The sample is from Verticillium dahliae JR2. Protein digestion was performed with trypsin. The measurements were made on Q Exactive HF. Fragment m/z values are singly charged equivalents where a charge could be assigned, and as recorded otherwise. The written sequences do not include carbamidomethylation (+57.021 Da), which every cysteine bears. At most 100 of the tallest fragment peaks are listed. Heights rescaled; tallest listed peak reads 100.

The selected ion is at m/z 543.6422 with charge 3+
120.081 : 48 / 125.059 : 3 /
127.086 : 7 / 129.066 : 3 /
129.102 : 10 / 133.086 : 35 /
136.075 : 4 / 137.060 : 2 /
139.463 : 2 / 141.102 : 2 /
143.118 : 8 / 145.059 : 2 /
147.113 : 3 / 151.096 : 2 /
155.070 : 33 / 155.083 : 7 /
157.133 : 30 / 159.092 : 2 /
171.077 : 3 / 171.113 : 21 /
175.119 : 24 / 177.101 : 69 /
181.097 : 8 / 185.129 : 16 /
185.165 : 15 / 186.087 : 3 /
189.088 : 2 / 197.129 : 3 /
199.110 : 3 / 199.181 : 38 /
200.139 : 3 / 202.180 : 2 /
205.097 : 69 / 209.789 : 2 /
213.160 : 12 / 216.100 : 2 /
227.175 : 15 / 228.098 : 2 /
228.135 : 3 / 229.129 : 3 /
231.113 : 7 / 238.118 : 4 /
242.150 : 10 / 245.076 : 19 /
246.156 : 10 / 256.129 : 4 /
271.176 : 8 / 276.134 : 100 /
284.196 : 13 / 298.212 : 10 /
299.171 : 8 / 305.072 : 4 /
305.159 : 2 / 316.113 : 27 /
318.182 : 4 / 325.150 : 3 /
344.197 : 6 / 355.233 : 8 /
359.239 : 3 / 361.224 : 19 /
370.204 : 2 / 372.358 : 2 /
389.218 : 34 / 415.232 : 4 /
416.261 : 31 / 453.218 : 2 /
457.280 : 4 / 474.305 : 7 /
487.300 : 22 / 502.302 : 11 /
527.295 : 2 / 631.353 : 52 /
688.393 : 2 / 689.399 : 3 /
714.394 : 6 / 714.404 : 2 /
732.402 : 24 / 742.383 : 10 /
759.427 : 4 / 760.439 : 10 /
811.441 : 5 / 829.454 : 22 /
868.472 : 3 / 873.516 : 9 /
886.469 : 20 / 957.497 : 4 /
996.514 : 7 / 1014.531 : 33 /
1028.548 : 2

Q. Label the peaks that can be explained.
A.
y1 +R: 175.12
y2 +A: 246.16
y3 +I: 359.24
y4 +G: 416.26
y5 +A: 487.30
y7 +SG: 631.35
y8 +T: 732.40
y9 +P: 829.45
y9²⁺: 415.23
y10 +G: 886.47
y11 +A: 957.50
y12 +G: 1014.53
b2 +GF: 205.10
b3 +A: 276.13
b4 +I: 389.22
b5 +I: 502.30
y2-NH3: 229.13
y6-NH3: 527.30
y8-H2O: 714.39
y9-H2O: 811.44
y10-H2O: 868.47
y12-H2O: 996.51
a2: 177.10
a4: 361.22
a5: 474.31
int(GP-CO): 127.09
int(GA): 129.07
int(IG-CO): 143.12
int(SG): 145.06
int(GP): 155.08
int(AI-CO): 157.13
int(TS-H2O): 171.08
int(IG): 171.11
int(PT-H2O): 181.10
int(AI): 185.13
int(GAG): 186.09
int(TS): 189.09
int(PT): 199.11
int(II-CO): 199.18
int(SGA): 216.10
int(II): 227.18
int(GPT-H2O): 238.12
int(IGA): 242.15
int(GPT): 256.13
int(IIG): 284.20
int(AII): 298.21
int(IGAG): 299.17
int(IIGA): 355.23
imm. F: 120.08

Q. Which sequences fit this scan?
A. GFAIIIGAGPTSGAGIAR (0.99)

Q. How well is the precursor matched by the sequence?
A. A theoretical m/z of 543.6421 puts the error at +0.1 ppm.

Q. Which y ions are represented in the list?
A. y1, y2, y3, y4, y5, y7, y8, y9, y10, y11 and y12.

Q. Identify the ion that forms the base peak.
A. You are looking at b3 at m/z 276.134, which corresponds to the first 3 residues (GFA), charge 1+.